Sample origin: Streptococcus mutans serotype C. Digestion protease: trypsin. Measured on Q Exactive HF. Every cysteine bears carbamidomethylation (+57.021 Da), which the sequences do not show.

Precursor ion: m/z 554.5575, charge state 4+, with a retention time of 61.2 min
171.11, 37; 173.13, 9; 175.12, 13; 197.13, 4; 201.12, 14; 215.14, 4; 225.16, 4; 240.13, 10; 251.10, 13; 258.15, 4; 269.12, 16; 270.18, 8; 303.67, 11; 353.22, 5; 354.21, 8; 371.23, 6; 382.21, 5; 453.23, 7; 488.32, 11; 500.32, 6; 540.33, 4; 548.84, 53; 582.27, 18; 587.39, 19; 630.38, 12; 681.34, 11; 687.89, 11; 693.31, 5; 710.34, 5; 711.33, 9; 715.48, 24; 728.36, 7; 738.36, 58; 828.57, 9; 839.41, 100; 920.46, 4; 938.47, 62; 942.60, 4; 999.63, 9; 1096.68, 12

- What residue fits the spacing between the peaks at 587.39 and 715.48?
  With a residue mass of 128.09, lysine (K) matches the gap of 128.09.

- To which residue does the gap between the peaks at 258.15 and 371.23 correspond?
  Between the peaks lies a gap of 113.08, matching leucine or isoleucine (L/I), for which the residue mass is 113.08.

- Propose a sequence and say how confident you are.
  EKIENNLDYPGNIKVTVIR 0.99

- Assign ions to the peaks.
  y1 at 175.12, y4 at 488.32, y5 at 587.39, y6 at 715.48, y7 at 828.57, y9 at 999.63, y9^2 at 500.32, y10 at 1096.68, y10^2 at 548.84, y11^2 at 630.38, y12^2 at 687.89, b2 at 258.15, b3 at 371.23, b6 at 728.36, y10-17^2 at 540.33, b2-18 at 240.13, b3-18 at 353.22, b6-17 at 711.33, int(VT-28) at 173.13, int(VT) at 201.12, int(PGN) at 269.12, int(PGNI) at 382.21
Looks chimeric with: AVVTGVEMFR (2+, m/z 554.79): b2 at 171.11, b3 at 270.18, y3 at 453.23, y4 at 582.27, y5 at 681.34, y6 at 738.36, y7 at 839.41, y8 at 938.47